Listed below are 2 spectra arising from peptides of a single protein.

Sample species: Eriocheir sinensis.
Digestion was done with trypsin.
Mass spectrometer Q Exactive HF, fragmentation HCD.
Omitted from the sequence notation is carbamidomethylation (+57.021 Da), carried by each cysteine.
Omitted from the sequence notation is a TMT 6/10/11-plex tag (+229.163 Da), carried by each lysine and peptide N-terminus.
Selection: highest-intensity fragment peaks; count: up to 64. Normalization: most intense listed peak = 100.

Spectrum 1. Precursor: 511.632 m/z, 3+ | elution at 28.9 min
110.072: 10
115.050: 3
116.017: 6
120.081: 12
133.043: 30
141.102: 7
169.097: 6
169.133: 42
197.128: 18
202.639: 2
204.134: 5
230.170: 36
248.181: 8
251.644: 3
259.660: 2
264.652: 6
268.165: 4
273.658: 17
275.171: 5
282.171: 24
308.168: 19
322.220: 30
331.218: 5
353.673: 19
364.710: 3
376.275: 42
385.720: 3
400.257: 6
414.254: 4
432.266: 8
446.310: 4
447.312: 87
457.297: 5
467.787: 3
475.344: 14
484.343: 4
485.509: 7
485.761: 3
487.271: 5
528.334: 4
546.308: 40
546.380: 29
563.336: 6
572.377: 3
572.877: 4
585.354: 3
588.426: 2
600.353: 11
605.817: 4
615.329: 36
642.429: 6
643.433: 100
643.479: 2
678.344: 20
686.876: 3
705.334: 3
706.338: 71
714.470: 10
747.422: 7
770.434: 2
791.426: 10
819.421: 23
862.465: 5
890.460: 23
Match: TTNCLAPVAK [0.99]
Interpreted peaks:
  376.275 y1
  447.312 y2
  546.380 y3
  643.433 y4
  322.220 y4^2+
  714.470 y5
  331.218 b1
  432.266 b2
  546.308 b3
  706.338 b4
  819.421 b5
  890.460 b6
  414.254 b2-H2O
  678.344 a4
  791.426 a5
  862.465 a6
  141.102 int. AP-CO
  169.097 int. AP
  169.133 int. PV-CO
  197.128 int. PV
  268.165 int. APV
  133.043 imm. C(cam)
  230.170 tag ion

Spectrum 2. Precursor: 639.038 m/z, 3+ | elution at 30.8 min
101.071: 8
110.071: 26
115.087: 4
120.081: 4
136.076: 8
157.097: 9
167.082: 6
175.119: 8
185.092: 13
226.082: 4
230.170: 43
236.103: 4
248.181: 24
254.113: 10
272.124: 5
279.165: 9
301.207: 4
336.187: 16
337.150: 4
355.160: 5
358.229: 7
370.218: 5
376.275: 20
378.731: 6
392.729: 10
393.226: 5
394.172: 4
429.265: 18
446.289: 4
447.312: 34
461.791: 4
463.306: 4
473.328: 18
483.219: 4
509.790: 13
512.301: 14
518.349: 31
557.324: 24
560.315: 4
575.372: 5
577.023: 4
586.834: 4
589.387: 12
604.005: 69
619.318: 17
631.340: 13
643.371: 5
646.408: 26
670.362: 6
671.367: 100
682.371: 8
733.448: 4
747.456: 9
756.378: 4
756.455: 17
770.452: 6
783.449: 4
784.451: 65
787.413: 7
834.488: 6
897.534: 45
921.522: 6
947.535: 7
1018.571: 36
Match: GAAQNIIPSSTGAAKA [0.99]
Interpreted peaks:
  447.312 y2
  518.349 y3
  589.387 y4
  646.408 y5
  747.456 y6
  834.488 y7
  921.522 y8
  1018.571 y9
  509.790 y9^2+
  358.229 b2
  429.265 b3
  557.324 b4
  671.367 b5
  784.451 b6
  897.534 b7
  643.371 a5
  756.455 a6
  157.097 int. PS-CO
  167.082 int. PS-H2O
  185.092 int. PS
  254.113 int. PSS-H2O
  272.124 int. PSS
  101.071 imm. Q
  230.170 tag ion

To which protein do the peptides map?
Glyceraldehyde-3-phosphate dehydrogenase (D7RF64).

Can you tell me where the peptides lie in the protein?
TTNCLAPVAK (150-159), GAAQNIIPSSTGAAKA (198-213).

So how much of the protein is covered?
They cover 8% of the protein, 26 of its 333 residues.